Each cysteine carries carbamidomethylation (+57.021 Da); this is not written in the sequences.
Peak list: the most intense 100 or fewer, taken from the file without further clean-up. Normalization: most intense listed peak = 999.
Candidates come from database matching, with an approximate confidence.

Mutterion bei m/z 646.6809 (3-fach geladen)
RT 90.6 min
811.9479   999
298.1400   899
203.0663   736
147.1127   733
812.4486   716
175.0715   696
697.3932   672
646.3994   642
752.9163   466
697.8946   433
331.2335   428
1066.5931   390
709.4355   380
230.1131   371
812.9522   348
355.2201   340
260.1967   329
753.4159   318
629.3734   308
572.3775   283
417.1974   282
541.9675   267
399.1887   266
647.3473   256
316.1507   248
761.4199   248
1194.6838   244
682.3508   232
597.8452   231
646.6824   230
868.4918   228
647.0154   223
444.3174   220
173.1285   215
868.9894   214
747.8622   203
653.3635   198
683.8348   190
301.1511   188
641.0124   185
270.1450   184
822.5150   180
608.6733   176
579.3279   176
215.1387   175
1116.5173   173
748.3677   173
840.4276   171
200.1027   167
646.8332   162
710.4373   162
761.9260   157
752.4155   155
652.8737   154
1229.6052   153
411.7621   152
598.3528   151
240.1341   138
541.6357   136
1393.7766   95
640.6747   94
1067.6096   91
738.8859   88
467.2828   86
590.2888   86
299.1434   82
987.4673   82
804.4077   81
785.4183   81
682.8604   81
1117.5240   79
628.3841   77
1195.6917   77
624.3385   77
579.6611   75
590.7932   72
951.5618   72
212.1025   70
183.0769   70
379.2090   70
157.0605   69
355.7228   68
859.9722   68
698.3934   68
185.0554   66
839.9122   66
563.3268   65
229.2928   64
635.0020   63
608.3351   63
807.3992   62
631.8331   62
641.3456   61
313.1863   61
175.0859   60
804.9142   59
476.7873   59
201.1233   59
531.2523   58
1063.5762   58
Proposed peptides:
  DSLTQAQKDELHQIALK (99%)
Mods: none | Mass error: -0.5 ppm | Share of listed intensity explained: 83% | Bonds covered: 15 of 16 | Protein: Fructose-bisphosphate aldolase 2 (aldo-2, P46563) | Protein positions: 10-26 | Organism: Caenorhabditis elegans
Ions assigned: 147.11 y1 | 173.13 internal SL-CO | 175.07 a2 | 185.06 b2-H2O | 200.10 internal QA | 201.12 internal SL | 203.07 b2 | 212.10 internal TQ-H2O | 215.14 internal LT | 230.11 internal TQ | 260.20 y2 | 298.14 b3-H2O | 299.14 b3-H2O M+1 | 301.15 internal TQA | 313.19 internal QIA | 316.15 b3 | 331.23 y3 | 355.22 y6^2 | 355.72 y6^2 M+1 | 379.21 internal LHQ | 399.19 b4-H2O | 411.76 y7^2 | 417.20 b4 | 444.32 y4 | 467.28 y8-H2O^2 | 541.64 y14^3 | 541.97 y14^3 M+1 | 572.38 y5 | 579.33 y15^3 | 579.66 y15^3 M+1 | 597.85 y10^2 | 608.34 y16^3 | 640.67 parent-H2O^3 | 641.01 parent-NH3^3 | 641.35 parent-NH3^3 M+1 | 646.68 parent^3 | 647.02 parent^3 M+1 | 647.35 parent^3 M+2 | 652.87 y11-H2O^2 | 653.36 y11-NH3^2 | 683.83 b12^2 | 697.39 y12^2 | 697.89 y12^2 M+1 | 698.39 y12^2 M+2 | 709.44 y6 | 710.44 y6 M+1 | 747.86 b13^2 | 748.37 b13^2 M+1 | 752.42 y13-H2O^2 | 752.92 y13-NH3^2 | 753.42 y13-NH3^2 M+1 | 761.42 y13^2 | 761.93 y13^2 M+1 | 804.41 b14^2 | 804.91 b14^2 M+1 | 811.95 y14^2 | 812.45 y14^2 M+1 | 812.95 y14^2 M+2 | 822.52 y7 | 859.97 y15-NH3^2 | 868.49 y15^2 | 868.99 y15^2 M+1 | 951.56 y8 | 987.47 b9 | 1066.59 y9 | 1116.52 b10 | 1117.52 b10 M+1 | 1194.68 y10 | 1195.69 y10 M+1 | 1229.61 b11 | 1393.78 y12

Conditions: The biological material was derived from Caenorhabditis elegans. The sample: material: whole animals, neuronal proteins labelled by TurboID; genotype: pkc-1(nj3) loss of function; pan-neuronal TurboID; time: young adult; extract: streptavidin-enriched proteins, total peptides. Digestion enzyme: trypsin. The fragmentation method was HCD, and the measurements were made on Q Exactive HF.